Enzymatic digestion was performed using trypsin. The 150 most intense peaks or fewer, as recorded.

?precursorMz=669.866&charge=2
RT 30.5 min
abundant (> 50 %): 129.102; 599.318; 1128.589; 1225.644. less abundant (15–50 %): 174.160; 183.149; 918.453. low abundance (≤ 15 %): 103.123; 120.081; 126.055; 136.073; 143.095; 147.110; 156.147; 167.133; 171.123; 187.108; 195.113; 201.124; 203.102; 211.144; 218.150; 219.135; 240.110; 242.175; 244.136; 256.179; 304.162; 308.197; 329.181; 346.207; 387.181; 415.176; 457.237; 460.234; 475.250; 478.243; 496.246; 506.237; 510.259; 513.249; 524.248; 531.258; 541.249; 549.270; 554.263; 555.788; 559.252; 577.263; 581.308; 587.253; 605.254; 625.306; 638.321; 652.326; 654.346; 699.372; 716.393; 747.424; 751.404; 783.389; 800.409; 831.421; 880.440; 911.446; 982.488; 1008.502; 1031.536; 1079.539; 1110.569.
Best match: LPPLSDQLEQAK
P(correct): 0.99
Calculated monoisotopic mass: 1337.7191 Da; Backbone bonds with an ion: 11 of 11; Observed mass: 1337.717 Da; Order not shown by the fragments: none
Peaks accounted for: 1128.589 y10, 1225.644 y11, 129.102 y1-18, 183.149 a2, 918.453 y8, 211.144 b2, 1031.536 y9, 147.110 y1, 716.393 y6, 308.197 b3, 831.421 y7, 1110.569 y10-18, 475.250 y4, 218.150 y2, 751.404 b7, 654.346 int PLSDQL, 346.207 y3, 510.259 int PPLSD, 699.372 y6-17, 329.181 y3-17, 201.124 y2-17, 555.788 y10-18(2+), 457.237 y4-18, 195.113 int PP